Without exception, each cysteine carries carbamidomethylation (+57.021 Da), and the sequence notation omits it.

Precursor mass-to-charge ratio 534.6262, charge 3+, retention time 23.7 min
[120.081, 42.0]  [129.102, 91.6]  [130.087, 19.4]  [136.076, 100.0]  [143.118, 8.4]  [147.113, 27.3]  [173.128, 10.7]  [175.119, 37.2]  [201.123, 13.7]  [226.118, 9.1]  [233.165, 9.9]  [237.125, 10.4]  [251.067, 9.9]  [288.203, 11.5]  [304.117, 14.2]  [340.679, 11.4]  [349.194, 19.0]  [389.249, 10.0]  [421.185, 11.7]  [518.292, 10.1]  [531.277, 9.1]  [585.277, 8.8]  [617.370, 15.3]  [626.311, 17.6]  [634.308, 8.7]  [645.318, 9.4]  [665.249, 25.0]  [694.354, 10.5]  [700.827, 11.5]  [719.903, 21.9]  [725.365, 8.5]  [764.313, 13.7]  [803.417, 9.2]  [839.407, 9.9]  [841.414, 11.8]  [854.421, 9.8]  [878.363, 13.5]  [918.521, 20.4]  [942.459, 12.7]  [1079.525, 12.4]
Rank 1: YGLNHVTSLVENKK
ID confidence: 99%
Competing matches: none
Elemental formula: C71H116N20O22 | Mass error: -0.3 ppm | Share of listed intensity explained: 43% | Cleavages seen: 6 of 13 | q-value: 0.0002 | Measured neutral mass: 1600.857 Da
Assigned peaks:
* 147.113 = y1 +K
* 389.249 = y3 +NK
* 518.292 = y4 +E
* 918.521 = y8
* 719.903 = y13++
* 585.277 = b5
* 129.102 = y1-H2O
* 130.087 = y1-NH3
* 854.421 = b8-H2O
* 136.076 = Imm-Y

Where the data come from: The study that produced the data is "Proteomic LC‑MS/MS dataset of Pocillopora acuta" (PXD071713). In terms of species, the sample is from Pocillopora acuta. The sample: material: whole larvae (pool of 10); time: stage 4 settler. The digestion used trypsin. Note that the data were acquired on Q Exactive HF with HCD fragmentation.